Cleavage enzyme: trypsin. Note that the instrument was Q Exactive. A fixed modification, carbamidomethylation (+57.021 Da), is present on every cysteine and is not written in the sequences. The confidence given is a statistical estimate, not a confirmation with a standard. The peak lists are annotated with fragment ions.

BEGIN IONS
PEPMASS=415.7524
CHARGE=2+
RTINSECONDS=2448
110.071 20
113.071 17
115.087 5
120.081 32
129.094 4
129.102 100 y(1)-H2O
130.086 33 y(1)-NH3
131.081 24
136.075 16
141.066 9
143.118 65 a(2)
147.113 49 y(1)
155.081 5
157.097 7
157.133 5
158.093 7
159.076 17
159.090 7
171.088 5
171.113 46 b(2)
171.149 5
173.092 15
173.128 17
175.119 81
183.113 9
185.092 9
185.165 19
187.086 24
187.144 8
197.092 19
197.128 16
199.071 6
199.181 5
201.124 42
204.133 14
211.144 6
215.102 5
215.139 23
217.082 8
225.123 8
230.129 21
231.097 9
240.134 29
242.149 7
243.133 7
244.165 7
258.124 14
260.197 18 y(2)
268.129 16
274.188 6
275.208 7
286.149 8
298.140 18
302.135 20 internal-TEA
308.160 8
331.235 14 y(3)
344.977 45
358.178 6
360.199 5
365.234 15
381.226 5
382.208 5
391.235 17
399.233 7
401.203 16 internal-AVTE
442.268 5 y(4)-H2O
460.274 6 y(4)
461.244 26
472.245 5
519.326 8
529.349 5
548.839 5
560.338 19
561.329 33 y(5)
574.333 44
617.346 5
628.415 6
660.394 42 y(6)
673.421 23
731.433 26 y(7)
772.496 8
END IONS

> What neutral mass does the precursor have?
From (m/z − 1.00728) × 2 we get 829.490 Da.

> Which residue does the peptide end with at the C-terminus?
Lysine, K.

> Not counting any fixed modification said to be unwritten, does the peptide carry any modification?
None to report.

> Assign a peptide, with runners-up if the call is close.
VAVTEALK, 0.99

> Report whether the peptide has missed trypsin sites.
There are none.

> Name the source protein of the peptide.
valine--tRNA ligase (LOC101250918, A0A3Q7HVX8), residues 441 to 448.

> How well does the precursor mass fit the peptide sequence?
The computed m/z is 415.7527; the error is therefore -0.8 ppm.

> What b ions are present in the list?
b2.